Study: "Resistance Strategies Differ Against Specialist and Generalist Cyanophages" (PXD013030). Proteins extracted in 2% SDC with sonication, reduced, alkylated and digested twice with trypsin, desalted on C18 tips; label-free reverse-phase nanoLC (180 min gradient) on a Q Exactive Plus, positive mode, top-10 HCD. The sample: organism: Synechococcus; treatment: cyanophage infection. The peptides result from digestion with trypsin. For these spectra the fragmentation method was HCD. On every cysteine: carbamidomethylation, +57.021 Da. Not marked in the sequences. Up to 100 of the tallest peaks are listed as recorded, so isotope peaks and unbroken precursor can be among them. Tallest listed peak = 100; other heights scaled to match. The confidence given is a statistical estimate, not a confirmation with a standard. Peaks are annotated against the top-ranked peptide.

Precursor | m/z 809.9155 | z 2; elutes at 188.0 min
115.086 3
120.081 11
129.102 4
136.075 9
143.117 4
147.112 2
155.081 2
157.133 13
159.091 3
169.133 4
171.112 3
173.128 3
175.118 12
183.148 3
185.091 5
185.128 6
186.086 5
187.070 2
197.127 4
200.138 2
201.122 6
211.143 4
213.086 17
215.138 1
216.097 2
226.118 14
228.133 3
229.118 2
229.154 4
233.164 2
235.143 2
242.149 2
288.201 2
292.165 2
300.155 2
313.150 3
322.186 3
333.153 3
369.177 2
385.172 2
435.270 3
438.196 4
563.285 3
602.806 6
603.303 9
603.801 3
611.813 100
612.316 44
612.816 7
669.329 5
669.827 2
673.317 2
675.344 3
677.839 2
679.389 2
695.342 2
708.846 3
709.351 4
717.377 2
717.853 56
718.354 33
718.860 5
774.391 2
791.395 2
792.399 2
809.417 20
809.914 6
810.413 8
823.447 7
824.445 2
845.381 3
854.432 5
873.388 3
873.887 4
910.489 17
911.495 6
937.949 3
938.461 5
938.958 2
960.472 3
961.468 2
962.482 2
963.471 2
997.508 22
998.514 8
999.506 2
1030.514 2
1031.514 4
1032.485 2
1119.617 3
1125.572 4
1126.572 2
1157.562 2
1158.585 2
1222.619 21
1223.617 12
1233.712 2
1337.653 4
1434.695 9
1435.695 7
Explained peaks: 120.081 Imm-F, 157.133 a_2, 175.118 y_1, 183.148 internal IP-CO, 185.091 internal PD-CO, 185.128 b_2, 211.143 internal IP, 213.086 internal PD, 216.097 internal QS, 226.118 internal PQ, 313.150 internal PQS, 322.186 y_2, 435.270 y_3, 438.196 internal PDPQ, 563.285 y_10^2, 602.806 y_11-H2O^2, 603.303 y_11-NH3^2, 603.801 y_11-NH3^2 M+1, 611.813 y_11^2, 612.316 y_11^2 M+1, 612.816 y_11^2 M+2, 669.329 y_12^2, 669.827 y_12^2 M+1, 679.389 y_5, 708.846 y_13-H2O^2, 709.351 b_7, 717.853 y_13^2, 718.354 y_13^2 M+1, 718.860 y_13^2 M+2, 774.391 y_14^2, 809.914 p^2, 810.413 p^2 M+1, 823.447 y_7, 824.445 y_7 M+1, 997.508 y_9, 998.514 y_9 M+1, 1125.572 y_10, 1126.572 y_10 M+1, 1222.619 y_11, 1223.617 y_11 M+1, 1337.653 y_12, 1434.695 y_13, 1435.695 y_13 M+1
Hits: {"AIPDPQSSGSMLLFR": "99%"}
Modified residues: none
Monoisotopic mass: 1617.8185 Da
Mass error: -1.3 ppm
Intensity explained: 71%
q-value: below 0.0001
Precursor neutral mass: 1617.816 Da
Stretches of unproven order: G9-S10, M11-L12